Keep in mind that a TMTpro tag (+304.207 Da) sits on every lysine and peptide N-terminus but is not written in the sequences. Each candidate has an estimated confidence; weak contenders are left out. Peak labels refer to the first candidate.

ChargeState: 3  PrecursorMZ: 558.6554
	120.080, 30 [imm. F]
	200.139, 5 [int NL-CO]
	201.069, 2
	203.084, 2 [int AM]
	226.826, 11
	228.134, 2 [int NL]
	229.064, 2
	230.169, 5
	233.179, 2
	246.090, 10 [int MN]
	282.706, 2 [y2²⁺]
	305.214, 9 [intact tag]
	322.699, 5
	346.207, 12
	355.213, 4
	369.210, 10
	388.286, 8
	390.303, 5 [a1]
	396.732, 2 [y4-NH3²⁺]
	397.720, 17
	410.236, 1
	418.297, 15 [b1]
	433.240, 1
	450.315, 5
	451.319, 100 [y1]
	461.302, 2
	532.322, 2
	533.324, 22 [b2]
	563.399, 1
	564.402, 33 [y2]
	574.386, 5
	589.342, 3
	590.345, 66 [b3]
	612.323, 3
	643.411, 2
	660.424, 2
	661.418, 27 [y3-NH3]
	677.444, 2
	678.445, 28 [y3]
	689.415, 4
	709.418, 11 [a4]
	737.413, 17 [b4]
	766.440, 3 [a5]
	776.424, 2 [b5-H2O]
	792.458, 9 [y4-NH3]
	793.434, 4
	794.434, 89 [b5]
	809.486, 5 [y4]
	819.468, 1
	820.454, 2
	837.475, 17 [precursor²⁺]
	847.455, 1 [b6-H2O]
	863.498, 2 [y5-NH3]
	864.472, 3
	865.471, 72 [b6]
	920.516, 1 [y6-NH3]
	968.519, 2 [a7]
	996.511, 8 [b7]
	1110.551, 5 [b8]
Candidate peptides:
- IDGFGAMNLK [near certain, 99%]
Bond coverage: 9 of 9 | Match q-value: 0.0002 | From protein: Alkylphosphonate utilization operon protein (phnA, Q6MJW4) | Position in protein: 102-111 | Taxon: Bdellovibrio bacteriovorus | Order taken from the database: none

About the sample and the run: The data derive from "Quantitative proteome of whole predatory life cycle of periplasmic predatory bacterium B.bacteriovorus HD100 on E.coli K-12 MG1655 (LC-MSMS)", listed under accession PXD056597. Sample from Bdellovibrio bacteriovorus HD100. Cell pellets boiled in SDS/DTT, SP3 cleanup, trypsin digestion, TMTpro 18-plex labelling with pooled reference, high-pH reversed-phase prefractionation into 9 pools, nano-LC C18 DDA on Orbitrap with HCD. Sample details: strain: HD100 and K-12 MG1655; material: cell pellet; genotype: wild type; medium: Ca/HEPES buffer. Proteolysis was carried out with trypsin. Instrument: Orbitrap Fusion Lumos.